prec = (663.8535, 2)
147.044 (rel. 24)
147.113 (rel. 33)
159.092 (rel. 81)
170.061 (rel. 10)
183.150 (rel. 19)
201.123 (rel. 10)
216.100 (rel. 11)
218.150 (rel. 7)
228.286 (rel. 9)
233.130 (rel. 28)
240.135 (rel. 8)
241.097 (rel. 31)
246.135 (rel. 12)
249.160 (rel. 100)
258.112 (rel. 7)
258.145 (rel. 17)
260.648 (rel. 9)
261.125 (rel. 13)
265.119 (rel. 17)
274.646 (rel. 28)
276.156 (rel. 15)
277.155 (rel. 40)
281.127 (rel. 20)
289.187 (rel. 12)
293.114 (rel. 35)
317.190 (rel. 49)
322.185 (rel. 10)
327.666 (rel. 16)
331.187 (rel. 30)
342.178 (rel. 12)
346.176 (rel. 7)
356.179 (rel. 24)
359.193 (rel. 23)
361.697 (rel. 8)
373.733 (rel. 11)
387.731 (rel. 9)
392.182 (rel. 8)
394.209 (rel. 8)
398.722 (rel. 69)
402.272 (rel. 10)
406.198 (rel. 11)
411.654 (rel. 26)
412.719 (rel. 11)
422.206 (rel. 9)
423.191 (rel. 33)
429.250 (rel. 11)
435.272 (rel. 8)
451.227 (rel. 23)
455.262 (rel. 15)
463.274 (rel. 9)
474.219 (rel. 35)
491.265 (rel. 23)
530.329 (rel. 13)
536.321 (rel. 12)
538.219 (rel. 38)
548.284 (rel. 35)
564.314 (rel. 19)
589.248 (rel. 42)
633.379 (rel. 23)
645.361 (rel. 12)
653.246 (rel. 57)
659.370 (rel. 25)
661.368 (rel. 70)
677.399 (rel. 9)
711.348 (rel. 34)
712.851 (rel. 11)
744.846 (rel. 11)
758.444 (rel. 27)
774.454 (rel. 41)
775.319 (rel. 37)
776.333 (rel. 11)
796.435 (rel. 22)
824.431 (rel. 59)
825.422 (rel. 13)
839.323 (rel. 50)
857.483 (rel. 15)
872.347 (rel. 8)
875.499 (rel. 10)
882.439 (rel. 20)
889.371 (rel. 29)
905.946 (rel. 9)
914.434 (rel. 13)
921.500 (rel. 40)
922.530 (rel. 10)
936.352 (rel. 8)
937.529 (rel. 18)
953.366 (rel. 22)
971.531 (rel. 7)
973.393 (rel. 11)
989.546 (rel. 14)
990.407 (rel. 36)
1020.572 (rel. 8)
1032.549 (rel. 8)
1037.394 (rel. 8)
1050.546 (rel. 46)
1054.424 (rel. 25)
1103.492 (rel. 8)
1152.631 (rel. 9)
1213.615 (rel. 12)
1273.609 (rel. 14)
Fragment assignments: y1+ = 147.113, y2-NH3+ = 201.123, y2+ = 218.150, a2+ = 249.160, b2+ = 277.155, y3+ = 289.187, y4+ = 402.272, b3+ = 406.198, y5+ = 530.329, y6+ = 659.370, y7+ = 758.444, y8+ = 921.500, y9-H2O+ = 1032.549, y9+ = 1050.546, y10+ = 1213.615
Peptide: IYEYVEQLAAK
Chance of being right: 0.99
Modifications: none
Formula: C62H95N13O19
Theoretical neutral mass: 1325.6867 Da
Precursor error: +4.3 ppm
Intensity explained: 18%
Bond coverage: 10 of 10
From protein: Alanine--glyoxylate aminotransferase 2, mitochondrial (A0A8R1WNA8)
Position in protein: 119-129
Organism: Bombyx mori
Measured neutral mass: 1325.692 Da

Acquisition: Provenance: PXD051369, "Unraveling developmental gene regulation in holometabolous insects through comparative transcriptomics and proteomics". Organism: Bombyx mori. Sample details: material: whole animal; time: pupa, day 3 post-pupation; stage: pupa. The protease used was trypsin. Tandem mass spectra were obtained on Orbitrap Exploris 480 by means of HCD fragmentation.